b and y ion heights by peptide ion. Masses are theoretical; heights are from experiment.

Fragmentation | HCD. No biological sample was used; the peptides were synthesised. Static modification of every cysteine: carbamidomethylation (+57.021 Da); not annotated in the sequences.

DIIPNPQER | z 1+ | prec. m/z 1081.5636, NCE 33
175.12 38 y1
229.12 9 b2
304.16 5 y2
342.20 4 b3
529.27 30 y4
740.37 28 y6
853.45 5 y7
966.54 100 y8

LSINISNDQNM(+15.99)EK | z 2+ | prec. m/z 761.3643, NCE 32
147.11 4 y1
201.12 29 b2
276.16 3 y2
314.21 4 b3
423.19 9 y3
428.25 30 b4
537.23 13 y4
541.33 9 b5
547.74 2 y9++
604.76 1 y10++
661.31 1 y11++
665.29 12 y5
780.32 13 y6
857.44 1 b8
894.36 22 y7
981.39 100 y8
1094.48 26 y9
1208.52 32 y10
1321.61 3 y11
1408.64 2 y12

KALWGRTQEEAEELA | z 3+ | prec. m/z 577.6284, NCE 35
200.14 10 b2
203.14 30 y2
313.22 9 b3
471.27 1 b8++
499.30 5 b4
535.79 16 b9++
600.31 38 b10++
635.83 61 b11++
700.35 100 b12++
712.43 2 b6
764.87 87 b13++
813.47 1 b7
821.42 3 b14++
941.53 4 b8
1070.57 3 b9
1199.62 3 b10
1270.65 3 b11
1399.70 2 b12

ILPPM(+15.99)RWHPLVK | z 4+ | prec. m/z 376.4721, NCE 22
147.11 2 y1
227.18 6 b2
228.66 2 y4++
246.18 1 y2
359.27 1 y3
362.71 1 b6++
393.89 3 y9+++
426.24 100 y10+++
456.32 1 y4
463.93 3 y11+++
524.28 1 b8++
541.80 1 y8++
590.33 11 y9++
638.85 1 y10++

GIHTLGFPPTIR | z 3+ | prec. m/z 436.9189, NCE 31
171.11 11 b2
175.12 100 y1
243.66 4 y4++
288.20 14 y2
290.17 14 b6++
292.18 59 y5++
308.17 25 b3
389.25 13 y3
409.22 38 b4
486.30 87 y4
501.29 4 y9++
511.28 20 b10++
579.32 70 b6
583.36 38 y5
726.39 53 b7

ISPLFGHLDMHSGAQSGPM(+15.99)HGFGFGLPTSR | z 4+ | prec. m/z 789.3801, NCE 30
175.12 24 y1
201.12 89 b2
230.63 10 y4++
298.18 37 b3
411.26 13 b4
460.25 99 y4
573.34 9 y5
588.30 36 y11++
630.36 63 y6
660.64 13 b19+++
668.33 10 b12++
681.99 23 y20+++
696.84 21 b13++
710.35 19 y13++
725.67 54 y21+++
738.86 17 y14++
777.43 39 y7
782.37 55 y15++
801.70 14 y23+++
834.45 81 y8
842.39 13 b24+++
846.40 22 y16++
847.39 36 y24+++
861.39 12 b25+++
866.40 62 y25+++
868.41 16 b17++
915.42 87 y26+++
953.11 34 y27+++
953.95 58 y19++
965.12 29 b28+++
980.52 26 b9
981.52 64 y9
985.47 91 y28+++
1014.48 21 y29+++
1022.48 14 y20++
1038.54 100 y10
1175.60 20 y11

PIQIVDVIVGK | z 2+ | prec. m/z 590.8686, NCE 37
147.11 18 y1
204.13 72 y2
211.14 57 b2
303.20 71 y3
339.20 100 b3
365.23 2 y7++
416.29 35 y4
452.29 22 b4
515.36 23 y5
551.36 8 b5
630.38 26 y6
666.38 28 b6
729.45 32 y7
765.45 11 b7
842.53 23 y8
878.53 2 b8
970.59 18 y9
1083.68 5 y10

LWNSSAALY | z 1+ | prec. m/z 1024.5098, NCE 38
182.08 4 y1
295.17 8 y2
300.17 100 b2
414.21 20 b3
524.27 1 y5
588.28 2 b5
659.31 5 b6
730.35 5 b7
843.44 1 b8

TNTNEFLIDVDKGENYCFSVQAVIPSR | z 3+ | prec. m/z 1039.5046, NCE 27
175.12 13 y1
216.10 21 b2
359.20 100 y3
472.29 39 y4
560.23 16 b5
571.36 15 y5
642.39 26 y6
770.45 37 y7
820.38 8 b7
869.52 21 y8
933.47 19 b8
956.55 28 y9
985.48 10 y17++
1048.49 18 b9
1092.52 15 y19++
1103.62 22 y10
1149.07 12 y20++
1205.61 16 y21++
1279.14 16 y22++
1426.71 8 y12

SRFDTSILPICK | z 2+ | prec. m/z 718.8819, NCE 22
147.11 14 y1
244.14 3 b2
307.14 44 y2
420.23 4 y3
460.75 3 b8++
506.24 22 b4
509.27 8 b9++
517.28 94 y4
607.28 4 b5
630.36 19 y5
645.83 6 b11++
807.40 17 b7
920.48 100 b8
931.53 18 y8
1130.62 28 b10
1193.62 5 y10
1290.65 11 b11

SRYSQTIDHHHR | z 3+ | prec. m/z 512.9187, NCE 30
175.12 49 y1
225.12 7 y3++
293.65 100 y4++
312.18 44 y2
351.16 6 y5++
362.17 7 b6++
449.24 50 y3
458.23 5 y7++
544.76 6 b9++
586.30 29 y4
613.29 18 b10++
622.29 16 b5
681.82 9 b11++
701.32 52 y5
723.34 36 b6
814.41 6 y6
951.45 66 b8
1088.51 21 b9

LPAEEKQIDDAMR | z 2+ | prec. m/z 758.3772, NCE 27
175.12 11 y1
211.14 4 b2
282.18 4 b3
377.20 21 y3
411.22 9 b4
492.22 20 y4
540.27 10 b5
605.80 3 b11++
607.25 11 y5
617.79 5 y10++
653.31 21 y11++
668.36 11 b6
701.84 100 y12++
720.33 13 y6
796.42 7 b7
848.39 24 y7
976.49 21 y8
1024.53 15 b9
1105.53 16 y9
1139.56 12 b10
1234.57 14 y10
1305.61 11 y11